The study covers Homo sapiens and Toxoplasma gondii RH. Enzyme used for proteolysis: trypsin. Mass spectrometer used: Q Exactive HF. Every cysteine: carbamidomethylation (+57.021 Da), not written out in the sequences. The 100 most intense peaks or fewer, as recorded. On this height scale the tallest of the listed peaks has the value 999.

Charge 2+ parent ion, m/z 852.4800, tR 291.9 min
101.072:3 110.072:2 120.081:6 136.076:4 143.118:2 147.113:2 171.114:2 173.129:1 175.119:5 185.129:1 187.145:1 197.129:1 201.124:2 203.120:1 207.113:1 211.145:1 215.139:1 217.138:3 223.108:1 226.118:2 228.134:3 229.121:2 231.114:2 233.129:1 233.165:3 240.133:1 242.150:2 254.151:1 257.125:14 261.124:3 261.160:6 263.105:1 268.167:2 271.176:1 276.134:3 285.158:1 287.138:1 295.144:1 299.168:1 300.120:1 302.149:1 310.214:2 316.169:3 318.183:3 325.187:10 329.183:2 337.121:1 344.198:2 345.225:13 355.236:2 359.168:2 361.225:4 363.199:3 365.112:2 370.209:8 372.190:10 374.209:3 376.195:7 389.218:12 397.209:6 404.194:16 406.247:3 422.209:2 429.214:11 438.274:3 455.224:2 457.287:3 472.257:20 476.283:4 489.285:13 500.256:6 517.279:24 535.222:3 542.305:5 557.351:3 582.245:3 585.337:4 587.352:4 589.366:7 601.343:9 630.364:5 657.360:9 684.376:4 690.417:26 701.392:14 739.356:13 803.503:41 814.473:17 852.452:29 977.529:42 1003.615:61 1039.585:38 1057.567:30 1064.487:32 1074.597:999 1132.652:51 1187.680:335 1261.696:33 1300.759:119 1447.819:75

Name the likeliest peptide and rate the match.
GAQFLLPYINLEGIR
Probability: 99%
Could also be: -

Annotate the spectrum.
y_1 = 175.119, y_3 = 345.225, y_5 = 587.352, y_6 = 701.392, y_7 = 814.473, y_8 = 977.529, y_9 = 1074.597, y_10 = 1187.680, y_11 = 1300.759, y_12 = 1447.819, b_3 = 257.125, b_4 = 404.194, b_5 = 517.279, b_6 = 630.364, y_2-NH3 = 271.176, y_6-NH3 = 684.376, y_9-NH3 = 1057.567, y_10-H2O^2 = 585.337, b_5-NH3 = 500.256, a_2 = 101.072, a_5 = 489.285, int. LP = 211.145, int. PY-CO = 233.129, int. FL-CO = 233.165, int. PY = 261.124, int. FL = 261.160, int. QF = 276.134, int. LPY = 374.209, int. QFL = 389.218, imm F = 120.081, imm Y = 136.076
Another precursor seems to contribute: GLGTDEESILTLLTSR (2+), giving b_2 = 171.114, b_3 = 228.134, b_4 = 329.183, y_3 = 363.199, y_4 = 476.283, y_5 = 589.366, y_6 = 690.417, y_7 = 803.503, y_9 = 1003.615, y_10 = 1132.652, y_11 = 1261.696